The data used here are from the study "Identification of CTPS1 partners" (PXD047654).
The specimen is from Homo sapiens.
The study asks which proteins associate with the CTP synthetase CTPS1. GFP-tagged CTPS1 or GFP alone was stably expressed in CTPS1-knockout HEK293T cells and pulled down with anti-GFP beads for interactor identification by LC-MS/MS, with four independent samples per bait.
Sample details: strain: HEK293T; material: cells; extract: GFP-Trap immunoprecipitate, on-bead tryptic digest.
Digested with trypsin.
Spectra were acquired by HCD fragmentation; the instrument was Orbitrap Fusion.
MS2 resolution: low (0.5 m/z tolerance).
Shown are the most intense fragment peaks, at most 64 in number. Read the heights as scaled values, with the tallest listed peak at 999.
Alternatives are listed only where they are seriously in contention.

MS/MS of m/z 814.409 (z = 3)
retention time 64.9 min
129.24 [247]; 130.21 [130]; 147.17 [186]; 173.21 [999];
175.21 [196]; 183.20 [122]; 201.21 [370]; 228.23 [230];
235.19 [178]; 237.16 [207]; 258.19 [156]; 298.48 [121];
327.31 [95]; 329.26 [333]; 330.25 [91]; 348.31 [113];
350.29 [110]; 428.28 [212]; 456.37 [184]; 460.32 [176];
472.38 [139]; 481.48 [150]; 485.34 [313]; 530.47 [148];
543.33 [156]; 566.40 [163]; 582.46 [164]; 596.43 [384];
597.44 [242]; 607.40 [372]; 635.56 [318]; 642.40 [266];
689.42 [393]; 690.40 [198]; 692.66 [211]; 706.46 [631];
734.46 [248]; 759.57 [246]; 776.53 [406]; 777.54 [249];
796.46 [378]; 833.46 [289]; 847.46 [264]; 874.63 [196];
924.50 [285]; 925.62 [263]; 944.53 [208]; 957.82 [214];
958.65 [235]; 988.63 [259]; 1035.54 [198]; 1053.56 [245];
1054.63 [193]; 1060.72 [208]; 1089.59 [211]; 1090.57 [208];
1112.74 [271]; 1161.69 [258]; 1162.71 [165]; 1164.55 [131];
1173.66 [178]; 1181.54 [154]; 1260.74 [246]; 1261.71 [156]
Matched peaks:
173.21 a2
706.46 y6
689.42 y6-NH3
596.43 a6
607.40 y5
201.21 b2
329.26 b3
924.50 y7
1112.74 b19++
1161.69 b11
759.57 b14++
1260.74 b12
1053.56 y8
428.28 b4
1035.54 y8-H2O
690.40 y6-NH3 isotope
874.63 b8
1054.63 y8 isotope
147.17 y1
460.32 y4
1162.71 b11 isotope
1261.71 b12 isotope
1181.54 y9
1164.55 y9-NH3
183.20 b2-H2O
Assignment: TVQVVPHITDAVQEW(+31.99)VM(+15.99)NQAK
Assignment confidence: 0.90
Modifications: dioxidation on W15 and oxidation on M17
Monoisotopic mass: 2440.2057 Da
Cleavages seen: 13 of 20
Protein's organism: Homo sapiens
Measured neutral mass: 2440.205 Da